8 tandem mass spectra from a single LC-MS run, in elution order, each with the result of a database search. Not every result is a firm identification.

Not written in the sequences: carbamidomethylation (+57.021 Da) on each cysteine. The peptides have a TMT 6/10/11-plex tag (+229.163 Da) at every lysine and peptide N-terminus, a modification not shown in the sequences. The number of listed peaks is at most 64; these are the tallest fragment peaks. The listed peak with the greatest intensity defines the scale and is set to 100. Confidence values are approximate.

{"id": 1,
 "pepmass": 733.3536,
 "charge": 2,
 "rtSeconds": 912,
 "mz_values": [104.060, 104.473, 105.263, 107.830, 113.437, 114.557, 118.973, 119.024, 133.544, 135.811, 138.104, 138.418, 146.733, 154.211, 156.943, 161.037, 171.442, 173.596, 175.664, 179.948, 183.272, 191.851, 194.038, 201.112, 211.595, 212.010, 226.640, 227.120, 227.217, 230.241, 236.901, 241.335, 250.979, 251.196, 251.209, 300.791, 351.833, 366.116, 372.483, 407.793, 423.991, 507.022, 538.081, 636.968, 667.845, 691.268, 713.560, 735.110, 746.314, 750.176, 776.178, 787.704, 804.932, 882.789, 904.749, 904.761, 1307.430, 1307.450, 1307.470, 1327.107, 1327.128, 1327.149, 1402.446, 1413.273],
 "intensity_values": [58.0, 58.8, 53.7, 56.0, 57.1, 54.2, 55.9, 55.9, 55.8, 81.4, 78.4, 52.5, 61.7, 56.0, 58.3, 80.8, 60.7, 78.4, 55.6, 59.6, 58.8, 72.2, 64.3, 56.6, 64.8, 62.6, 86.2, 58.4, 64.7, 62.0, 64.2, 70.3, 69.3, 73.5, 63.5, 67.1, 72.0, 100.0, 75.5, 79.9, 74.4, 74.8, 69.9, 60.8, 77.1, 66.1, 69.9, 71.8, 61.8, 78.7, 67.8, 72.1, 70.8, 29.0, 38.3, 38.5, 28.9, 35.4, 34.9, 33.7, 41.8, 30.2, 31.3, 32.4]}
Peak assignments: -
Best hit: unknown

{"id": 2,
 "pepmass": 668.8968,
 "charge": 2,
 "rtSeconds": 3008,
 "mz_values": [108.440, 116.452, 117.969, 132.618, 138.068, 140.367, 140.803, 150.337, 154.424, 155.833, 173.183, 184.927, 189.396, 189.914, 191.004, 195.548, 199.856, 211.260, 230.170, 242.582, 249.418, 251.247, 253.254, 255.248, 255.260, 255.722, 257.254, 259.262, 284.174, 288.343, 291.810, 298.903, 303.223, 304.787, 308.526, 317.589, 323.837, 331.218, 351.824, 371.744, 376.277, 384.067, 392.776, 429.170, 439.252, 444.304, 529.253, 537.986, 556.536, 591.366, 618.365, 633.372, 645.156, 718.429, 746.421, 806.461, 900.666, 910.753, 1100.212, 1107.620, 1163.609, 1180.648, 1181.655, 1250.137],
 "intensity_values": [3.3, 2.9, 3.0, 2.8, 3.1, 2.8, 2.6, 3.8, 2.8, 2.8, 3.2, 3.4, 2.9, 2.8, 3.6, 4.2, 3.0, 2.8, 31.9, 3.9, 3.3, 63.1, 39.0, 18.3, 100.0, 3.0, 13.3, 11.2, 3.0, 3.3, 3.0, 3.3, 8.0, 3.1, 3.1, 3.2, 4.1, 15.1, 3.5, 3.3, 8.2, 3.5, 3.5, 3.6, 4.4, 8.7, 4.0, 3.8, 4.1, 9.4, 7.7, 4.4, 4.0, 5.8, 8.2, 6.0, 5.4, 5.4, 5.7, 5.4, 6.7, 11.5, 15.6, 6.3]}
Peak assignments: y1 376.277, y3 591.366, y5 806.461, b1 331.218, b2 444.304, b4 618.365, b5 746.421, a1 303.223, a5 718.429, cleaved tag 230.170
Best hit: TISSQSQK
Confidence in the match: moderate

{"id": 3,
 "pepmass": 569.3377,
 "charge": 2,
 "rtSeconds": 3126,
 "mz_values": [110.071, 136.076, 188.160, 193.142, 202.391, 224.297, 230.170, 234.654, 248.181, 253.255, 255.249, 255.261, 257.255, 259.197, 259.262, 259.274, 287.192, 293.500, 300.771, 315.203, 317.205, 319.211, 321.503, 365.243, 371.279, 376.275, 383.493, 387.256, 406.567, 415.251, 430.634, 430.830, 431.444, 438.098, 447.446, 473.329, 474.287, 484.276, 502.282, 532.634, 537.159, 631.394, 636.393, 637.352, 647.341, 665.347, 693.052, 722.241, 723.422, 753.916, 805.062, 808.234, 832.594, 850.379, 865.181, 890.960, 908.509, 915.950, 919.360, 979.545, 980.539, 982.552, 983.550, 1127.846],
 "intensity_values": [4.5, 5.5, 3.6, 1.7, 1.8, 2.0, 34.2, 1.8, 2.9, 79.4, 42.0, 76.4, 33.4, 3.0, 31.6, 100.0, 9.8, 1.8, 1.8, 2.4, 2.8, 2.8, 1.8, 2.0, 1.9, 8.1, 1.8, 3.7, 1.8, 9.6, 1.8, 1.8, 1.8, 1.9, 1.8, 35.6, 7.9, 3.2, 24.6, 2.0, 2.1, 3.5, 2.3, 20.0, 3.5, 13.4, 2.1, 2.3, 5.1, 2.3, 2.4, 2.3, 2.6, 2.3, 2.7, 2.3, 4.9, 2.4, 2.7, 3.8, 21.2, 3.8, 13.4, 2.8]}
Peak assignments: y1 376.275, y3 636.393, y4 723.422, b1 287.192, b3 415.251, b4 502.282, b4-H2O 484.276, a1 259.197, a3 387.256, a4 474.287, cleaved tag 230.170
Best hit: GGASM[Oxidation]IK
Confidence in the match: low

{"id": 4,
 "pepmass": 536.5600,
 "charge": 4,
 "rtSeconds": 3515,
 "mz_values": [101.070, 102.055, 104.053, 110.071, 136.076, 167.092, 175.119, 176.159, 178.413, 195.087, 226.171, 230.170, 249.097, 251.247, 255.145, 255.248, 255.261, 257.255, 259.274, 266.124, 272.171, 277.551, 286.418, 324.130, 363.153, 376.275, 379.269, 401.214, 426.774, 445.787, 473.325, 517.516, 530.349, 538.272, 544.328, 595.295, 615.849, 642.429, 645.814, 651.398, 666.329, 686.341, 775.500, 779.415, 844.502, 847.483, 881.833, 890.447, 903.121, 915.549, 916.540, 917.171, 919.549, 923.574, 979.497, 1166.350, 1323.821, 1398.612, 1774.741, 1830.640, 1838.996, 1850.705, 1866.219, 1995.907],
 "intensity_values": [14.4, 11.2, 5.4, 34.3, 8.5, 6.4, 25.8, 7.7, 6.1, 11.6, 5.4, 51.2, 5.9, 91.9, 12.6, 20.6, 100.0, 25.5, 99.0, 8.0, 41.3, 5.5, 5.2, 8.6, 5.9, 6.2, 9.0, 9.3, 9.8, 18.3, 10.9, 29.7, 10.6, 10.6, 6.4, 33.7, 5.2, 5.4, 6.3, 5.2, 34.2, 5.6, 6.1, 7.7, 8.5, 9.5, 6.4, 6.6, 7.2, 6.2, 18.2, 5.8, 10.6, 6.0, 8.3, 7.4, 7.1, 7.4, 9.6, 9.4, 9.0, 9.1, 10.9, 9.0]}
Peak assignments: y1 175.119, y2 272.171, y3 401.214, y4 538.272, y5 595.295, y6 666.329, y7 779.415, y9 979.497, b3(2+) 426.774, b4 923.574, y2-NH3 255.145, y8-H2O 890.447, internal AGH 266.124, internal GHE 324.130, Q immonium 101.070, E immonium 102.055, H immonium 110.071, cleaved tag 230.170
Best hit: KHQALQAELAGHEPR
Confidence in the match: very high

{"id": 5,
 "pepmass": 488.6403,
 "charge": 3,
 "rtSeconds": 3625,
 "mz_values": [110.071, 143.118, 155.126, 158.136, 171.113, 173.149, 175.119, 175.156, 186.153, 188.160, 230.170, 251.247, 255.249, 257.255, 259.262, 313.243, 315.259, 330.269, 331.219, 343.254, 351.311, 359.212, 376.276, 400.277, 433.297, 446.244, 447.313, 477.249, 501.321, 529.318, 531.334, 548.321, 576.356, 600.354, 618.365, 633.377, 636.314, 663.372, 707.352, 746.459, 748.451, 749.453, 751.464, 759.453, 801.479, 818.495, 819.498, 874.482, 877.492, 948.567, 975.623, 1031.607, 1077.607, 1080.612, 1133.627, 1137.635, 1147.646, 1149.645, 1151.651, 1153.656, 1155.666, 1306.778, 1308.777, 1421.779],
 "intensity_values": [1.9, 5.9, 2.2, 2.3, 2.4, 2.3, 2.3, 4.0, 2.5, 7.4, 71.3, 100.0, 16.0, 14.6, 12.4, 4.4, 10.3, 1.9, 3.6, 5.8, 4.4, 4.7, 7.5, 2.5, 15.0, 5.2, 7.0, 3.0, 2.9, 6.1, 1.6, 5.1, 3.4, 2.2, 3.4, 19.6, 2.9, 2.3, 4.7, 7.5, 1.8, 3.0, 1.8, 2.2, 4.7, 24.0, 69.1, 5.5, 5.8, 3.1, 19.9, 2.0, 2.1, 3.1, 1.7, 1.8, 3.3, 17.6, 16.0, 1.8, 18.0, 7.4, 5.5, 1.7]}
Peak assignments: y1 376.276, y2 433.297, y3 548.321, b1 359.212, b2 446.244, b5 1031.607, y5-NH3(2+) 501.321, a1 331.219, a3 531.334, cleaved tag 230.170
Best hit: ESIKDGK
Confidence in the match: moderate

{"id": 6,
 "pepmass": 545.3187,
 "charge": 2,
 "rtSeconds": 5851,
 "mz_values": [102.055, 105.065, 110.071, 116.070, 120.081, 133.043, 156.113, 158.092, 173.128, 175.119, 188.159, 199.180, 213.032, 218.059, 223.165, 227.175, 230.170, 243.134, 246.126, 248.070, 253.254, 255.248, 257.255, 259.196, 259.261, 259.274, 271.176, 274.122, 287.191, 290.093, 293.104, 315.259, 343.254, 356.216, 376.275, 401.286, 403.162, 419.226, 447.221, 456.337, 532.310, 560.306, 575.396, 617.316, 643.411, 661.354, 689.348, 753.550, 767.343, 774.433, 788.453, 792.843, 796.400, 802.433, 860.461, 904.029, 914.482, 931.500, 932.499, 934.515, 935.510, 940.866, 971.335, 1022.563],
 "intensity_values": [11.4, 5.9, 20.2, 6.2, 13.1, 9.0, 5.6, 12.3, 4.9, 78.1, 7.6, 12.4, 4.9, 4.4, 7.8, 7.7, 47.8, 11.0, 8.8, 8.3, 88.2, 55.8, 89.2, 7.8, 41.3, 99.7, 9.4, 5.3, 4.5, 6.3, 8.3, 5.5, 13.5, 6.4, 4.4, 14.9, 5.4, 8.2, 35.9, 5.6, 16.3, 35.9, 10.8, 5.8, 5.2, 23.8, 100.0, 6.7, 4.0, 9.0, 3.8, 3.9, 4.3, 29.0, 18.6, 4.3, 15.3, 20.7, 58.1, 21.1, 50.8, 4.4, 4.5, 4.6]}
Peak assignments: y1 175.119, y3 401.286, y5 643.411, b1 287.191, b2 447.221, b3 560.306, b4 689.348, b5 802.433, y1-NH3 158.092, y2-NH3 271.176, a1 259.196, a2 419.226, a3 532.310, a4 661.354, a5 774.433, internal LEL 356.216, internal CLE 403.162, E immonium 102.055, C(cam) immonium 133.043, cleaved tag 230.170
Best hit: GCLELIR
Confidence in the match: moderate

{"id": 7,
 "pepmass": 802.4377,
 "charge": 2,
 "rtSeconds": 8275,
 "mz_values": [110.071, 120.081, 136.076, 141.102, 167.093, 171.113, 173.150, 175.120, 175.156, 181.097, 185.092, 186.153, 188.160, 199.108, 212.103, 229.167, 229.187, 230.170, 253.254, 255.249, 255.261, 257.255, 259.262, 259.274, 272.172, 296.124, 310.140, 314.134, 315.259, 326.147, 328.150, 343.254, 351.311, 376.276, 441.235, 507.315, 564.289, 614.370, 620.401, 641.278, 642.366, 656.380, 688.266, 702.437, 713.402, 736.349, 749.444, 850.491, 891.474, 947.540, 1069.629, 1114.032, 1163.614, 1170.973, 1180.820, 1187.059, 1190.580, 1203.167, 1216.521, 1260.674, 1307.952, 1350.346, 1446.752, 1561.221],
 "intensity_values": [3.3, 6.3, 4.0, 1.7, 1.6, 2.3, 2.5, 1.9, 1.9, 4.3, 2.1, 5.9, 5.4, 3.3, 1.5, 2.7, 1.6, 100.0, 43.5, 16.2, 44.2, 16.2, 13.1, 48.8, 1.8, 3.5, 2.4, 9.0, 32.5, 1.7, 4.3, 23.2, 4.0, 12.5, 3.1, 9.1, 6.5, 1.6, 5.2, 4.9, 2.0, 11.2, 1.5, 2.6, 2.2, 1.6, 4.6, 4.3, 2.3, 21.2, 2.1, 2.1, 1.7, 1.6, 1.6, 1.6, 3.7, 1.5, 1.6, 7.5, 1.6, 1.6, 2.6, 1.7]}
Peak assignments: y1 175.120, y5 564.289, y8 891.474, y11 1190.580, b1 343.254, b5 713.402, a1 315.259, F immonium 120.081, cleaved tag 230.170
Best hit: IAPSDLVDFGGQR
Confidence in the match: very low

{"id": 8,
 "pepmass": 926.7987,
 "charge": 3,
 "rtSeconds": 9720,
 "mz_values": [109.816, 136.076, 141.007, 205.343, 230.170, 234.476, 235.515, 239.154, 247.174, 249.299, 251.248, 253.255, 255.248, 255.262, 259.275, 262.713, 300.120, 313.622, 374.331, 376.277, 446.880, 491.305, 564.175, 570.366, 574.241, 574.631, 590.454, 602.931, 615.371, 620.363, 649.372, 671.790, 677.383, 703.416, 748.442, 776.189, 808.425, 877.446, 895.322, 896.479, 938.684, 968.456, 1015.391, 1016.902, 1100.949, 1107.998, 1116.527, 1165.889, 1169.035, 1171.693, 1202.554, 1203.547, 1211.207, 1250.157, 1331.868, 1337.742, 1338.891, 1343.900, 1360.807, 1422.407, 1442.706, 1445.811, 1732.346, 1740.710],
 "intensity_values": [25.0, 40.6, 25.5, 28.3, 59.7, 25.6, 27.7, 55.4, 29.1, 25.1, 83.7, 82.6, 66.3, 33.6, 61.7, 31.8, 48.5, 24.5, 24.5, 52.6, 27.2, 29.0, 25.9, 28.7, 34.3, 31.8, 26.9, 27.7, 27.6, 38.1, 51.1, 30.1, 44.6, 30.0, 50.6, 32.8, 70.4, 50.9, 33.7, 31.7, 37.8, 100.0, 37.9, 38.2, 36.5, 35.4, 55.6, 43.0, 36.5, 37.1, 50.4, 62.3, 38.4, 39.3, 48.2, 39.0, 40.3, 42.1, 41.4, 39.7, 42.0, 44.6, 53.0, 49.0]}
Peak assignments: y1 376.277, y2 491.305, y4 649.372, y5 748.442, b4 620.363, b5 677.383, b6 808.425, b7 968.456, b9 1202.554, Y immonium 136.076, cleaved tag 230.170
Best hit: GGIYGMCFSPDSSEVLTVSADK
Confidence in the match: high

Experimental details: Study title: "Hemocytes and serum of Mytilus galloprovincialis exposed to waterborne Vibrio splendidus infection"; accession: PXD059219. The biological material was derived from Mytilus galloprovincialis. For digestion, trypsin was used. Note that the instrument was LTQ Orbitrap Elite.